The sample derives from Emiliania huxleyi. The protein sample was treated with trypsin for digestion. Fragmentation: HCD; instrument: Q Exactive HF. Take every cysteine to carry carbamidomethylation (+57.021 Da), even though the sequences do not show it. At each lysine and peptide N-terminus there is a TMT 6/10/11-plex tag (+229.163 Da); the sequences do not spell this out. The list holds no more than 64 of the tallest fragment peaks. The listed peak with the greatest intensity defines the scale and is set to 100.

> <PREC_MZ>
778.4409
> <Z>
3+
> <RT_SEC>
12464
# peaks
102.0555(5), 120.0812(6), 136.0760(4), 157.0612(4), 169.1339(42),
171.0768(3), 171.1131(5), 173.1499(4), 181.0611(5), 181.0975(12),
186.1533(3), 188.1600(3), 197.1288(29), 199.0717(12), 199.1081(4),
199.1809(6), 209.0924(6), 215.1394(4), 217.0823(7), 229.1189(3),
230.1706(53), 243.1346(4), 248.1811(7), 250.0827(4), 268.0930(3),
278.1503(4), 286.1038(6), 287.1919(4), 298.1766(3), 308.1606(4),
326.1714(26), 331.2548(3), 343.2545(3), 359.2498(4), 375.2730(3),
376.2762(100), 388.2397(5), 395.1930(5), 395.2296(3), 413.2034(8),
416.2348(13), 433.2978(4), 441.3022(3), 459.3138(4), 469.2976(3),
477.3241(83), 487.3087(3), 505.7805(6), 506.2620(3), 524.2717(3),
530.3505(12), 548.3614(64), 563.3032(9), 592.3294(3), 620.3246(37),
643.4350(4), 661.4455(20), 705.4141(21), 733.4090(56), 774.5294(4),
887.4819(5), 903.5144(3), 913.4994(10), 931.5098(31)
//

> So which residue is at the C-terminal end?
K, lysine.

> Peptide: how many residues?
18 residues.

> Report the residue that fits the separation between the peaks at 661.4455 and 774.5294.
gap=113.0839; residue=leucine or isoleucine (L/I); residue mass=113.0841

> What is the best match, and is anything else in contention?
- GEFGLPTPVESSELLATK (confidence 99%)

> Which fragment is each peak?
mz,ion
376.2762,y1
477.3241,y2
548.3614,y3
661.4455,y4
774.5294,y5
287.1919,b1
416.2348,b2
563.3032,b3
620.3246,b4
733.4090,b5
931.5098,b7
359.2498,y1-NH3
459.3138,y2-H2O
530.3505,y3-H2O
643.4350,y4-H2O
913.4994,b7-H2O
388.2397,a2
592.3294,a4
705.4141,a5
903.5144,a7
169.1339,int PV-CO
171.1131,int GL
181.0975,int PT-H2O
197.1288,int PV
199.0717,int ES-H2O
199.1081,int PT
215.1394,int EL-CO
217.0823,int ES
229.1189,int VE
243.1346,int EL
298.1766,int TPV
308.1606,int PVE-H2O
326.1714,int PVE
395.2296,int PTPV
413.2034,int PVES
524.2717,int PTPVE
102.0555,Imm-E
120.0812,Imm-F
230.1706,tag ion

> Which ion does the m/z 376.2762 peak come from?
The ion y1 accounts for m/z 376.2762: the last residue (K), charge 1+.

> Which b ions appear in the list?
b1, b2, b3, b4, b5 and b7.